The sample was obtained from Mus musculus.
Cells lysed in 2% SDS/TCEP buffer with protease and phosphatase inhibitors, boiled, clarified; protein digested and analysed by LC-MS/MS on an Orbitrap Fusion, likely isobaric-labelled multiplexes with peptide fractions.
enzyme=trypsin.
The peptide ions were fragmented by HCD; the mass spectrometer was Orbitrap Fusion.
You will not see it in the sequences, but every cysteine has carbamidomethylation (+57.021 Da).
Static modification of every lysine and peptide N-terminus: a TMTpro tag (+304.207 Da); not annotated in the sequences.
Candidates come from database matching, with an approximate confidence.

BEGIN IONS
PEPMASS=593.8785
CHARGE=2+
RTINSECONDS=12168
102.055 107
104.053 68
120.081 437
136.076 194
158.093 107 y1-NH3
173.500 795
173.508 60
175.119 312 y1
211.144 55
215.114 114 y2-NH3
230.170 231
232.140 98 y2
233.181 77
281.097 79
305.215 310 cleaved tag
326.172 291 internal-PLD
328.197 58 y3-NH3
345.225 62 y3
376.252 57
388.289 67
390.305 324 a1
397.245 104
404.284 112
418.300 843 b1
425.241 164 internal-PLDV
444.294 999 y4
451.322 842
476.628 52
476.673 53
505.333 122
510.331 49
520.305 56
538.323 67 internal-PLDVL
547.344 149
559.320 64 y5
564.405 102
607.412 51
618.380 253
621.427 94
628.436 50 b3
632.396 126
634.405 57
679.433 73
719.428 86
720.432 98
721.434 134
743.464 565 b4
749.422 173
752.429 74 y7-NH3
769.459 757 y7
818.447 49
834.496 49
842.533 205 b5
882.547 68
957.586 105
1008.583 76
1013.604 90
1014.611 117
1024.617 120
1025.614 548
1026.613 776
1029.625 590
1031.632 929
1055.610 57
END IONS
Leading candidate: LPLDVLGR (90%); LPLDVIGR (10%)
The sequence fits with Ile and with Leu.
Molecular formula: C48[13C]7H96N12[15N]2O14
Explained intensity: 39%
Order not fixed by the main ion series: P2-L3